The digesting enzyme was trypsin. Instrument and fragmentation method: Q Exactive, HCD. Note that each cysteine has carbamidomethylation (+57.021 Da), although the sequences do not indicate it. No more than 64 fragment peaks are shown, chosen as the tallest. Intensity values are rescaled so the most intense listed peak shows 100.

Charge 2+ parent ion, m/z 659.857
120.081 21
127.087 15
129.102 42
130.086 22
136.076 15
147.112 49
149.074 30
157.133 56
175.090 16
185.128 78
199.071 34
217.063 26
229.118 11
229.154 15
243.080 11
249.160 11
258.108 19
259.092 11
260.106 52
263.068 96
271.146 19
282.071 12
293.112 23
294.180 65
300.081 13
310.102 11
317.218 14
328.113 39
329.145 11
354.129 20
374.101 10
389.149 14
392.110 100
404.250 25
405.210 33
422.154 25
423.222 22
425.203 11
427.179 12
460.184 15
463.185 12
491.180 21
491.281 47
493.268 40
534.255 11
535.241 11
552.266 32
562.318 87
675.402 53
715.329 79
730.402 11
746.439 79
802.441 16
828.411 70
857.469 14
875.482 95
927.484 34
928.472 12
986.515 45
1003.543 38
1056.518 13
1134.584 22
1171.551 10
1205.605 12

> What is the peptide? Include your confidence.
LAMQEAIASSGLK - 99%

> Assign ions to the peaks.
129.102 (y(1)-H2O), 130.086 (y(1)-NH3), 147.112 (y(1)), 157.133 (a(2)), 185.128 (b(2)), 317.218 (y(3)), 329.145 (QEA internal), 389.149 (MQE internal), 404.250 (y(4)), 460.184 (AMQE internal), 491.281 (y(5)), 493.268 (y(10)-H2O(2+)), 562.318 (y(6)), 675.402 (y(7)), 746.439 (y(8)), 857.469 (y(9)-H2O), 875.482 (y(9)), 986.515 (y(10)-NH3), 1003.543 (y(10)), 1134.584 (y(11))

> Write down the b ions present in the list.
b2.

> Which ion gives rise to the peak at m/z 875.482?
It is y(9) at m/z 875.482: the last 9 residues (EAIASSGLK), charge 1+.

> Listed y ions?
y1, y3, y4, y5, y6, y7, y8, y9, y10 and y11.

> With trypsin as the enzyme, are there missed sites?
Missed cleavages: none.